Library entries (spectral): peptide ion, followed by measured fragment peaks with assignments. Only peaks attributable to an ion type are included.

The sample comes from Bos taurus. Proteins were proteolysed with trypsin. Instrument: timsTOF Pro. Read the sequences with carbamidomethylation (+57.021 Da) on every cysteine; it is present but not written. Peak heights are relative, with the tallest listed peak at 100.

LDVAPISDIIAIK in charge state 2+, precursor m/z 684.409
229.12 1 b2
316.15 1 internal-ISD
328.18 11 b3
328.20 1 y6-NH3²⁺
371.23 1 y7-H2O²⁺
399.23 5 b4
413.20 3 internal-PISD
557.40 1 y5
639.37 5 internal-PISDII
672.43 3 y6
759.46 14 y7
872.54 8 y8
969.59 100 y9
1040.63 16 y10
1139.69 2 y11
Confidence: 99%